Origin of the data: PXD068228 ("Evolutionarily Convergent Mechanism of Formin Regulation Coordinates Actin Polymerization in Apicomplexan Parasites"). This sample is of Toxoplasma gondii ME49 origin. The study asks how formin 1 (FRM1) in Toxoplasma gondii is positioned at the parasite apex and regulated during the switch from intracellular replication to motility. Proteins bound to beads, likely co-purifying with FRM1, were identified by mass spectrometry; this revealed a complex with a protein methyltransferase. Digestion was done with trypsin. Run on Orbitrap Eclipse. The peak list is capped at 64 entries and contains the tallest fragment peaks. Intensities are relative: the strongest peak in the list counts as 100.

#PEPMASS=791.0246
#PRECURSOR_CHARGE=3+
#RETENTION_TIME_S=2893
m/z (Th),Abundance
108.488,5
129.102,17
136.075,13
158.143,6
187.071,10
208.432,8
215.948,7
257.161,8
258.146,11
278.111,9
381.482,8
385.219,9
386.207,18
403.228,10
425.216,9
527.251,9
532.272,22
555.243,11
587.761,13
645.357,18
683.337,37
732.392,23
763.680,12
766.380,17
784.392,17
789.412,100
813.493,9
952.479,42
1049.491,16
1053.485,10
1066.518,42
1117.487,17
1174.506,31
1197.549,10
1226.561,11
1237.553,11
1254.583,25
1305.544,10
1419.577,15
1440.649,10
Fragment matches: 129.102 y1-H2O+, 136.075 imm(Y), 187.071 internal-DA, 257.161 y2-H2O+, 258.146 y2-NH3+, 278.111 internal-NY, 385.219 y3-H2O+, 386.207 y3-NH3+, 403.228 y3+, 532.272 y4+, 555.243 internal-PGDDAV, 587.761 b12++, 645.357 y5+, 683.337 b7+, 732.392 y6+, 766.380 b8-H2O+, 784.392 b8+, 789.412 y7+, 952.479 y8+, 1049.491 y9-NH3+, 1053.485 b11-CH4SO+, 1066.518 y9+, 1117.487 b11+, 1174.506 b12+, 1197.549 y10+, 1237.553 y11-NH3+, 1254.583 y11+, 1305.544 b13+, 1419.577 b14+, 1440.649 y13+
Possible identities:
  KPGDDAVTM(ox)GEGMNYGSLEQQK (prob. 0.99)
Molecular formula: C97H155N27O38S2; Calculated monoisotopic mass: 2370.0468 Da; Error: +2.2 ppm; Share of listed intensity explained: 88%; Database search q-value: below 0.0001; Protein: Eukaryotic initiation factor-3 subunit 10, putative (TGME49_201680, S8GP08); Protein positions: 362-383; Stretches of unproven order: K1-V7, G10-E11, Q20-K22